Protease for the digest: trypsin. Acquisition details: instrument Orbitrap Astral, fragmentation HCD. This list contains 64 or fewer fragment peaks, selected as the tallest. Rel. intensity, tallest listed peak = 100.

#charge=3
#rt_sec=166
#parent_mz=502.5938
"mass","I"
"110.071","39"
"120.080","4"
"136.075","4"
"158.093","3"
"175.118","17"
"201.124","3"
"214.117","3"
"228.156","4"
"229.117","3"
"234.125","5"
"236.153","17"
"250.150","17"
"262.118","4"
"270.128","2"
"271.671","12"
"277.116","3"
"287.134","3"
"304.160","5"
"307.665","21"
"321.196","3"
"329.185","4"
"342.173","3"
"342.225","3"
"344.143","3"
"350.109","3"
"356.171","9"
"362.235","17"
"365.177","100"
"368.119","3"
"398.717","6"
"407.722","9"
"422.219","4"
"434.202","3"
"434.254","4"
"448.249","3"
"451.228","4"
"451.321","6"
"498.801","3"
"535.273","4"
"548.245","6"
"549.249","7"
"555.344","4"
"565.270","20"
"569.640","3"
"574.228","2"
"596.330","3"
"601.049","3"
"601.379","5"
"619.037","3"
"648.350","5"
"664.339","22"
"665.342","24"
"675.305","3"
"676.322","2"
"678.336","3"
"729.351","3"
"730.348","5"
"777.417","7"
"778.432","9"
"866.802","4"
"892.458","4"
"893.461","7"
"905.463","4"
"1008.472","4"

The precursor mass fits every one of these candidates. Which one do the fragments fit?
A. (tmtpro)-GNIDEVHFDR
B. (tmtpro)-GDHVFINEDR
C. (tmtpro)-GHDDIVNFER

It is C, (tmtpro)-GHDDIVNFER. Match counts for b and y ions: 3 for A, 4 for B and 12 for C.

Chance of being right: 0.99
Identified fragments: 175.118: y1, 304.160: y2, 451.228: y3, 565.270: y4, 664.339: y5, 777.417: y6, 892.458: y7, 362.235: b1, 250.150: b2++, 307.665: b3++, 729.351: b4, 365.177: b4++, 158.093: y1-NH3, 287.134: y2-NH3, 434.202: y3-NH3, 548.245: y4-NH3, 356.171: b4-H2O++, 201.124: internal DI-CO, 214.117: internal VN, 229.117: internal DI, 262.118: internal NF, 277.116: internal FE, 344.143: internal DDI, 368.119: internal HDD, 110.071: imm(H), 120.080: imm(F)